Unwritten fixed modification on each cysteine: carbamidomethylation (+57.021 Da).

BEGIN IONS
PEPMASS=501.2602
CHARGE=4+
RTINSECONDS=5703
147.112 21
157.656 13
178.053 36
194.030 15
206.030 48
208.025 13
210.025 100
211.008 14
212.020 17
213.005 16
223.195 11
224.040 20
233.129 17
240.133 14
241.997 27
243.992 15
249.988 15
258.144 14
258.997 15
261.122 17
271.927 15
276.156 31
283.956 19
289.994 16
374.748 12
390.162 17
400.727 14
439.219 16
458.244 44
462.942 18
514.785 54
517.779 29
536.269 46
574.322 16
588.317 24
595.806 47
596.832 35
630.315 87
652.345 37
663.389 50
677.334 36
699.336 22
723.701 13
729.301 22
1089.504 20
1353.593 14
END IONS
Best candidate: LPRPQALHDFQYPYEK - secure, 99%
Modifications: none | Elemental formula: C94H136N24O25 | Calculated mass: 2001.0108 Da | Explained intensity: 36% | Cleavages seen: 10 of 15 | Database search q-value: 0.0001 | Neutral mass: 2001.012 Da
Peaks accounted for:
  630.315 y15^3
  514.785 b9^2
  663.389 b6
  536.269 y4
  652.345 b11^2
  276.156 y2
  588.317 b10^2
  699.336 y5
  147.112 y1
  1089.504 y8
  390.162 internal-PYE
  439.219 y3
  258.144 y2-18

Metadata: The study's record names Leishmania tarentolae and Trypanosoma cruzi cruzi. Digestion of the proteins employed trypsin. Acquisition instrument: Q Exactive.